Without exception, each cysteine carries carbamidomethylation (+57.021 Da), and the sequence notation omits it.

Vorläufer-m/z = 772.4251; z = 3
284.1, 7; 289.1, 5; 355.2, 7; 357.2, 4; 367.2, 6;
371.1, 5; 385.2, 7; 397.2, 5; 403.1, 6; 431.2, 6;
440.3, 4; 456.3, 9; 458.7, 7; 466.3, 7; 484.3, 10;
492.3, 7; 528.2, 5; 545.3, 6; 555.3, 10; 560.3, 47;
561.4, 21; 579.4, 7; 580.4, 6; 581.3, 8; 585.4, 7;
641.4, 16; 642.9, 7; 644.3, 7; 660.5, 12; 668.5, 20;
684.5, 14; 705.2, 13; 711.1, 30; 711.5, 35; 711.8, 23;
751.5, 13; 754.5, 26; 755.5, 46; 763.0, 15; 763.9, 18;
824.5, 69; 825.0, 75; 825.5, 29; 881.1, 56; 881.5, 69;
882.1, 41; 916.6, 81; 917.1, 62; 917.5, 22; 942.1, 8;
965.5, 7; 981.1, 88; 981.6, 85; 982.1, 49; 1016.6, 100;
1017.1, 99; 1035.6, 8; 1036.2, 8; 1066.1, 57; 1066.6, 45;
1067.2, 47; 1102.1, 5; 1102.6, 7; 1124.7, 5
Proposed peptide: LAVAEALTNLFAADVRELGDVK (highly likely, 90%)
Mods: none
Monoisotopic mass: 2314.2533 Da
Precursor mass error: +0.1 ppm
Explained intensity: 36%
Backbone bonds with an ion: 7 of 21
Stretches of unproven order: L1-A2, T8-D20, V21-K22
Identified fragments: {"824.5": "y15(2+)", "881.1": "y16(2+)", "916.6": "y17(2+)", "981.1": "y18(2+)", "1016.6": "y19(2+)", "1066.1": "y20(2+)", "711.5": "y20(3+)", "284.1": "b3", "355.2": "b4", "484.3": "b5", "555.3": "b6", "668.5": "b7", "1035.6": "b20(2+)", "466.3": "b5-H2O", "751.5": "b8-H2O", "456.3": "a5", "660.5": "y6 or y12(2+)"}

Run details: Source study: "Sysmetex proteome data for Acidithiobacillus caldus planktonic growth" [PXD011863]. The specimen is from Acidithiobacillus caldus. Sample details: material: planktonic cells. The proteins had been digested by trypsin. For these measurements the instrument was LTQ Orbitrap Elite. Low-resolution MS/MS; allow 0.5 m/z on fragment masses.